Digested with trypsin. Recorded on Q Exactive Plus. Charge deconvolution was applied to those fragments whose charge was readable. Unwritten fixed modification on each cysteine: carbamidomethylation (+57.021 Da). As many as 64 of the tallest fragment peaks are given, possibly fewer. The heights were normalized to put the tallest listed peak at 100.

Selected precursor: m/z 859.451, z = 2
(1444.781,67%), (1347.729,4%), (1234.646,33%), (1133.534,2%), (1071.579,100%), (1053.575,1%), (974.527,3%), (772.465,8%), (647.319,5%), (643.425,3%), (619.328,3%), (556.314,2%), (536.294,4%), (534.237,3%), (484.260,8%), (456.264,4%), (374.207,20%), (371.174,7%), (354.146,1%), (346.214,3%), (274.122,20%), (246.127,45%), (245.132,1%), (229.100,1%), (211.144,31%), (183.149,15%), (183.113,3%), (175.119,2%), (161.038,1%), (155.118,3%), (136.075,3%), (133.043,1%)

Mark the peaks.
y1+: 175.119
y6+: 643.425
y7+: 772.465
y9+: 974.527
y10+: 1071.579
y10++: 536.294
y11+: 1234.646
y12+: 1347.729
y13+: 1444.781
b2+: 274.122
b3+: 371.174
b4+: 484.260
b5+: 647.319
y10-H2O+: 1053.575
a1+: 133.043
a2+: 246.127
a4+: 456.264
a5+: 619.328
int LP-CO: 183.149
int LP: 211.144
int PLY: 374.207
Imm-Y: 136.075

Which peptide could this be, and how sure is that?
- CLPLYPSDEGKGIIR 99%